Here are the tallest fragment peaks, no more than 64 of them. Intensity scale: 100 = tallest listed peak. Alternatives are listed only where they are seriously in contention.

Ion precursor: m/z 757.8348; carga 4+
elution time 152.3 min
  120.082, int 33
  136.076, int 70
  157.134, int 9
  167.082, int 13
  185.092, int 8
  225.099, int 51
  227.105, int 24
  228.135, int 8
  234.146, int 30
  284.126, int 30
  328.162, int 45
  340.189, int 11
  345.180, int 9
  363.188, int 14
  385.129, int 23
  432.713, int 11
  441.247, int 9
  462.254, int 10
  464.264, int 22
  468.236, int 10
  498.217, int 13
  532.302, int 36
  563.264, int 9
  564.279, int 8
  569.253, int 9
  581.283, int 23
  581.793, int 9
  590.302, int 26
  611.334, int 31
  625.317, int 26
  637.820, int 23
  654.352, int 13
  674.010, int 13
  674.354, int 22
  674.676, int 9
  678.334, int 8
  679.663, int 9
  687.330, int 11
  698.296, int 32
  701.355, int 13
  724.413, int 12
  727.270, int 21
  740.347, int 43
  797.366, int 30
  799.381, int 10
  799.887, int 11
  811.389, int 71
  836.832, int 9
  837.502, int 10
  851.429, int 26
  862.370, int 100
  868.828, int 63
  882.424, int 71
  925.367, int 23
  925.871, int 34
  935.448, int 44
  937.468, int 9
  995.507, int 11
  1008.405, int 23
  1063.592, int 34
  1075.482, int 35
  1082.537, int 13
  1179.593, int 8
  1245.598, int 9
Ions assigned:
* 234.146 = y2 +SK
* 363.188 = y3 +E
* 462.254 = y4 +V
* 625.317 = y5 +Y
* 740.347 = y6 +D
* 811.389 = y7 +A
* 882.424 = y8 +A
* 995.507 = y9 +L
* 1082.537 = y10 +S
* 1179.593 = y11 +P
* 590.302 = y11^2+
* 799.381 = y15^2+
* 225.099 = b2 +SH
* 385.129 = b3 +C[Carbamidomethyl]
* 498.217 = b4 +L
* 569.253 = b5 +A
* 698.296 = b6 +E
* 797.366 = b7 +V
* 868.828 = b15^2+
* 925.367 = b16^2+ +L
* 345.180 = y3-H2O
* 432.713 = y8-H2O^2+
* 581.793 = y11-NH3^2+
* 1008.405 = b18-H2O^2+
* 167.082 = internal PS-H2O
* 185.092 = internal PS
* 136.076 = Y immonium
* 799.887 = y15^2+ iso1
* 925.871 = b16^2+ iso1
Suggested sequence: SHC[Carbamidomethyl]LAEVENDEM[Oxidation]PADLPSLAADYVESK, carrying a sodium ion in place of a proton (+21.982 Da) at an undetermined site [0.85]
Precursor neutral mass: 3027.310 Da

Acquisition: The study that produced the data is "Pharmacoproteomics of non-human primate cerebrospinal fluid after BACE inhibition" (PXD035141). Species sampled: Macaca mulatta. The sample: material: cerebrospinal fluid. Protease: trypsin. Fragmentation by HCD; spectra measured on Q Exactive.